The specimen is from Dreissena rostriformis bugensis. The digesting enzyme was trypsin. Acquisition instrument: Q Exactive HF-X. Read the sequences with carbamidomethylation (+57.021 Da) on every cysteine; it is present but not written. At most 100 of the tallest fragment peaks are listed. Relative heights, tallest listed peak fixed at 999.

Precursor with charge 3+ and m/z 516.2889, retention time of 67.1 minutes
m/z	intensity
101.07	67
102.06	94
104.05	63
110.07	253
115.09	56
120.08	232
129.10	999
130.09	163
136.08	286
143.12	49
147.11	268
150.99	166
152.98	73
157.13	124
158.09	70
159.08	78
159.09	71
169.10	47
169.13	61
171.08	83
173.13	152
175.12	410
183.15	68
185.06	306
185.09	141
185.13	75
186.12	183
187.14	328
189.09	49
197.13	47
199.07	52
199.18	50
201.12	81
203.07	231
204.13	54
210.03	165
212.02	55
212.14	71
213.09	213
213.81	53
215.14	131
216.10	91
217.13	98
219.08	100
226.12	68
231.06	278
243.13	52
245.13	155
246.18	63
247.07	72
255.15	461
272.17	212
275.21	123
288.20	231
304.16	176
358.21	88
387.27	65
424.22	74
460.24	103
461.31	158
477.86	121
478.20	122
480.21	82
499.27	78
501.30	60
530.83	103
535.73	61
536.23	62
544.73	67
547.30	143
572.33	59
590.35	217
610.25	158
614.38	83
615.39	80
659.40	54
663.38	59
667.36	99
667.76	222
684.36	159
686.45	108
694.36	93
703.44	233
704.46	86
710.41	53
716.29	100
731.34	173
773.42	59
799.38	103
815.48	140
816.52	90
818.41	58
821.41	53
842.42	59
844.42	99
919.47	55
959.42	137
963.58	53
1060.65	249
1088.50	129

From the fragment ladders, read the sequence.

Converting the precursor at m/z 516.2889 (3+) to neutral mass gives 1545.845 Da.

Reading the y ions from the C-terminus, with water plus a proton (19.018) as the start:
y1 147.11: +128.09 = K
y2 275.21: +128.10 = K
y4 461.31: +186.10 = a mass that would fit S + V
y5 590.35: +129.04 = E
y6 703.44: +113.09 = L/I
y7 816.52: +113.08 = L/I
y8 963.58: +147.06 = F
y9 1060.65: +97.07 = P
Between the last y ion and the whole peptide (MH+): 486.20 = a stretch that the mass alone does not identify

b ions read from the N-terminal end; the starting point is a proton (1.007):
b2 231.06: +230.05 = a gap consistent with D + D
b? 731.34: +500.28 = a stretch that the mass alone does not identify
b? 844.42: +113.08 = L/I

Across the two ladders, b 231.06 to the complement of y 1060.65: 256.15 = a mass that would fit K + Q

Reading, N- to C-terminus: {230.05}{256.15}PFLLE{186.10}KK (unresolved stretches are given as masses). L = Leu or Ile.

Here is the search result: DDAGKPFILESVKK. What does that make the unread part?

230.05: DD, 230.054 by calculation
256.15: AGK, 256.154 by calculation
186.10: SV, 186.100 by calculation
The peptide's calculated mass is 1545.840 Da.

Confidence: 99%
Peak assignments: 147.11 -> y1 | 275.21 -> y2 | 461.31 -> y4 | 590.35 -> y5 | 703.44 -> y6 | 816.52 -> y7 | 963.58 -> y8 | 1060.65 -> y9 | 530.83 -> y9++ | 231.06 -> b2 | 731.34 -> b7 | 844.42 -> b8 | 129.10 -> y1-H2O | 130.09 -> y1-NH3 | 572.33 -> y5-H2O | 614.38 -> y11-H2O++ | 203.07 -> a2 | 358.21 -> PFI internal | 102.06 -> E immonium | 120.08 -> F immonium